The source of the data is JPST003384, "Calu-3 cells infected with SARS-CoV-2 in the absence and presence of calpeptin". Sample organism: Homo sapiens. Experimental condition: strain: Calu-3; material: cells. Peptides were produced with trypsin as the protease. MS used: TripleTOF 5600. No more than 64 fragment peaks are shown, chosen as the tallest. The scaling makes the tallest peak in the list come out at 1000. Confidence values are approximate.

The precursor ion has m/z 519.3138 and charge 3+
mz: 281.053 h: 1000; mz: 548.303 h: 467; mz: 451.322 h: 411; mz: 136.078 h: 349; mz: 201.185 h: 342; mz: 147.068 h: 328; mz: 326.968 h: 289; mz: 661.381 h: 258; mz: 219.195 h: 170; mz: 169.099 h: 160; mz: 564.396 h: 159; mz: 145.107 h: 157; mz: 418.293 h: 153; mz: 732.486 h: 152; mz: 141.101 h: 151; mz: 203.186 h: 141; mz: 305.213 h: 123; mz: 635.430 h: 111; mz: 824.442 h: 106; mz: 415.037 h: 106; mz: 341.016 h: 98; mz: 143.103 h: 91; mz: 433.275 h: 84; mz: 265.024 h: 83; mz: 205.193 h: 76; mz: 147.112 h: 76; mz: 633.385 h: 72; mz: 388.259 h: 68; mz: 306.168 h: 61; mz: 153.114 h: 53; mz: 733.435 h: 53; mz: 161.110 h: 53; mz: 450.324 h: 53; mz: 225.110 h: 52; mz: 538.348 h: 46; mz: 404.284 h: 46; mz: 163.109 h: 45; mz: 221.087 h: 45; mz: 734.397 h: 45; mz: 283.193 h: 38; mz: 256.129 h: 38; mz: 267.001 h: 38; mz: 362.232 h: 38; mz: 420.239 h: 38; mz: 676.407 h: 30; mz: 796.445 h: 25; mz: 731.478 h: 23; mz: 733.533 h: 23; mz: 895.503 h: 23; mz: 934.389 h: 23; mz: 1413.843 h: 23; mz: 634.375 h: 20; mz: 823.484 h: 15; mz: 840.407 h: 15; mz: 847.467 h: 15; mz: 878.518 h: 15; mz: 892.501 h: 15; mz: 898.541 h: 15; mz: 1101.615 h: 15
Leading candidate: (+304.21)-QDLYPALK(+304.21) (prob. 99%)
Formula: C58[13C]14H118N16[15N]2O19
Monoisotopic mass: 1554.9231 Da
Cleavages seen: 7 of 7
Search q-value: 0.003
Species: Homo sapiens
Measured neutral mass: 1554.920 Da
Interpreted peaks: {"451.32": "y1", "564.40": "y2", "635.43": "y3", "732.49": "y4", "433.28": "b1", "548.30": "b2", "661.38": "b3", "824.44": "b4", "878.52": "y5-17", "633.39": "a3", "796.45": "a4", "136.08": "Y immonium", "305.21": "cleaved tag"}